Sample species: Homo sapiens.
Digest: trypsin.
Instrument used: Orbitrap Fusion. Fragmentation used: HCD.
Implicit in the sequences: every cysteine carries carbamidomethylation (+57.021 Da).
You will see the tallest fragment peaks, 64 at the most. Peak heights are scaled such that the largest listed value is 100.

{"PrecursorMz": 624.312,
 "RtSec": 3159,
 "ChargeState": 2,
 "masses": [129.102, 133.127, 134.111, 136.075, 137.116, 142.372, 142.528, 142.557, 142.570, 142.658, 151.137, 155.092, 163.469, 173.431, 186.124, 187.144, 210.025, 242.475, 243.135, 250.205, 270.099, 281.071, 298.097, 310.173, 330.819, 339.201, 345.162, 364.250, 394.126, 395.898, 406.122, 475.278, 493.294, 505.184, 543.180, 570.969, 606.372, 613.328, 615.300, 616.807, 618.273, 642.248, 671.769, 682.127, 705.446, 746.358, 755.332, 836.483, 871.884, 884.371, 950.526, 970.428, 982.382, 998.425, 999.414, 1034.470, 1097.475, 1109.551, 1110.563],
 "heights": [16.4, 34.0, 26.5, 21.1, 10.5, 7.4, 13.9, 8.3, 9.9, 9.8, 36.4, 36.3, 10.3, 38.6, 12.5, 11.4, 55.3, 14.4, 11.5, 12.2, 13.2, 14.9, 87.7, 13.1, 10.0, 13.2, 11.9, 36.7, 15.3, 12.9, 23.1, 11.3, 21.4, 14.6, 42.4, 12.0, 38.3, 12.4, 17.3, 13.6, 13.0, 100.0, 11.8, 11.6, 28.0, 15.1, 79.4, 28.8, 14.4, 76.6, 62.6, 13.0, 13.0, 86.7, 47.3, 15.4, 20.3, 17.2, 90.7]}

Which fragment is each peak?
y1 (151.137); y2 (250.205); y3 (364.250); y4 (493.294); y5 (606.372); y6 (705.446); y7 (836.483); y8 (950.526); y9 (1110.563); b2 (298.097); b4 (543.180); b5 (642.248); b6 (755.332); b7 (884.371); b8 (998.425); b9 (1097.475); y1-18 (133.127); y1-17 (134.111); y4-18 (475.278); b3-18 (394.126); a2 (270.099); a8 (970.428); prec-18^2+ (615.300); int(LE) (243.135); int(CNM) (406.122)

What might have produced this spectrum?
1. HCNMVLENVK(+4.03), probability 99%

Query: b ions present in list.
b2, b4, b5, b6, b7, b8 and b9.